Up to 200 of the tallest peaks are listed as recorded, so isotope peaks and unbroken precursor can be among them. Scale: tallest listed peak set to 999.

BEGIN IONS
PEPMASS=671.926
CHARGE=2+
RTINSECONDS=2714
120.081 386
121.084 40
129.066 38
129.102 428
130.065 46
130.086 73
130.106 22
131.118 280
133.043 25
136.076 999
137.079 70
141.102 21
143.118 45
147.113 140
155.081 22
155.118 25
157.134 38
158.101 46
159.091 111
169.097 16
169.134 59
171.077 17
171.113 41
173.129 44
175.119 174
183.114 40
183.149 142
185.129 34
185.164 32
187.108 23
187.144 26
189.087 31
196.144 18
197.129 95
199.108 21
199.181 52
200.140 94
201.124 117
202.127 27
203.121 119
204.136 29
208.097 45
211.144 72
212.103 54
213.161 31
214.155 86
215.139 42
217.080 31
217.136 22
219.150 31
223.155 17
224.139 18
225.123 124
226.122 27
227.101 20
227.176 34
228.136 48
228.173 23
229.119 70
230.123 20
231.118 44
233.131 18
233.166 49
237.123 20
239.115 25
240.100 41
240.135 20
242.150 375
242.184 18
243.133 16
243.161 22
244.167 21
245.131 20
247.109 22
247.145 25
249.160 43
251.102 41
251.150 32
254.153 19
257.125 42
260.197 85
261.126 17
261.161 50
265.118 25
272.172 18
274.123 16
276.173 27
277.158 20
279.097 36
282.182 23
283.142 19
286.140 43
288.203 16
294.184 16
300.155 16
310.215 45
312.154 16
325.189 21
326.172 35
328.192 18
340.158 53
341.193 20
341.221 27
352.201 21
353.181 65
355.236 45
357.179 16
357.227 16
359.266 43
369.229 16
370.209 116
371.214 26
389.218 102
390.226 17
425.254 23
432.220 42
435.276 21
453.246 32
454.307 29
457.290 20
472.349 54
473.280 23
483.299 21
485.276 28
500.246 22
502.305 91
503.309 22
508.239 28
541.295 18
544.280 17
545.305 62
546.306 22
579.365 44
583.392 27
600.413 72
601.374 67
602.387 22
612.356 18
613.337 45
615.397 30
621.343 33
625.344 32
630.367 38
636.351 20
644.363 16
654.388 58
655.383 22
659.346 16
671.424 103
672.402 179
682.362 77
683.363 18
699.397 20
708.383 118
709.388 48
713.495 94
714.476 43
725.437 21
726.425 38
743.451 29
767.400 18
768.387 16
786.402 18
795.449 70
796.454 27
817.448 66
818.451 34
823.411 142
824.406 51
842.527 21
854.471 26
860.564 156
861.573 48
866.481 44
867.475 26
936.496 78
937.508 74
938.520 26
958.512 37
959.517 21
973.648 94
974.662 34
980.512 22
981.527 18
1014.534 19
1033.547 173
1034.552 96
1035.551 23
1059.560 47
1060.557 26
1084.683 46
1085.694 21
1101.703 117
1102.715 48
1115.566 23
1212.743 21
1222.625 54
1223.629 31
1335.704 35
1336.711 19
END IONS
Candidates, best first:
1) LQQLFIQLVLK [0.99]
Modified residues: none | Molecular formula: C65H111N15O15 | Matched intensity: 32% | Bonds covered: 10 of 10 | Protein's organism: Gallus gallus | Precursor neutral mass: 1341.837 Da | Residues the ladder does not order: none
Peak labels: y1 +K 147.113 | y2 +L 260.197 | y3 +V 359.266 | y4 +L 472.349 | y5 +Q 600.413 | y6 +I 713.495 | y7 +F 860.564 | y8 +L 973.648 | y9 +Q 1101.703 | y10^2 +Q 615.397 | b2 +LQ 242.150 | b3 +Q 370.209 | b4 +L 483.299 | b5 +F 630.367 | b6 +I 743.451 | y1-18 129.102 | y1-17 130.086 | y5-17 583.392 | y9-17 1084.683 | y10-17 1212.743 | b2-18 224.139 | b2-17 225.123 | b3-18 352.201 | b3-17 353.181 | b5-18 612.356 | b5-17 613.337 | b6-18 725.437 | b6-17 726.425 | b7-17 854.471 | a2 214.155 | internal-QLV 341.221 | internal-IQL 355.236 | internal-QLF 389.218 | internal-IQLV 454.307 | internal-QLFI 502.305 | imm(F) 120.081 | imm(F) M+1 121.084 | y1-18 M+1 130.106 | b3 M+1 371.214 | internal-QLFI M+1 503.309 | y7 M+1 861.573 | y9-17 M+1 1085.694 | y9 M+1 1102.715
Likely co-fragmented peptide: TDKPVLYYPLDSWFIR [z=3] - y1 175.119 | y2 288.203 | y3 435.276 | b6 654.388 | y5 708.383 | b7 817.448 | y6 823.411 | y7 936.496 | b8 980.512 | y8 1033.547

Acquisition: This sample is of Gallus gallus origin. Sample details: material: enrichment culture cell pellet from caecal digesta; treatment: 13C-labelled myo-inositol, 1 mM; dose: 1 mM; time: 8 hour incubation; medium: anaerobic minimal medium, 39 °C. Proteins were digested with trypsin. The mass spectrometer used was Q Exactive HF, with HCD as the fragmentation method.